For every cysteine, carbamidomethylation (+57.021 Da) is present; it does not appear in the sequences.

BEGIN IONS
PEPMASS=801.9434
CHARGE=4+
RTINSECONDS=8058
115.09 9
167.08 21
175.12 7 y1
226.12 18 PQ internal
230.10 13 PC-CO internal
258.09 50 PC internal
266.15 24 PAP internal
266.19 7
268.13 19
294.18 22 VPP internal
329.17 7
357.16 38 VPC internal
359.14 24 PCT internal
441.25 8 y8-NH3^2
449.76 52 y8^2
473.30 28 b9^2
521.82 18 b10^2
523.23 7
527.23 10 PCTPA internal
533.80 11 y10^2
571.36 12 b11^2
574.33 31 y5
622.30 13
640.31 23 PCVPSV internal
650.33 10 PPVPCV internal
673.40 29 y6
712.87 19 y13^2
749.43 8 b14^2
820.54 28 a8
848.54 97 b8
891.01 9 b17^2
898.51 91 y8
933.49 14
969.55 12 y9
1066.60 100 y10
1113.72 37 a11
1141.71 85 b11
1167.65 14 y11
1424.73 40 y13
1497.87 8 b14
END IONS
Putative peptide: PVIRVPSVPPVPCVPSVPCTPAPQVGTQIR
Confidence: fairly confident, 90%
Molecular formula: C143H238N40O39S2
Monoisotopic mass: 3203.7311 Da
Protein match: Keratin, type I cuticular Ha6 (KRT36, O76013)
Protein positions: 415-444
Taxon: Homo sapiens
Neutral mass: 3203.744 Da
Order not shown by the fragments: P1-V8, P12-V14, P15-V17, P18-C19, P23-Q24, G26-I29

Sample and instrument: In terms of species, the sample is from Homo sapiens. Proteins were cut into peptides with trypsin. Precursor fragmentation: HCD.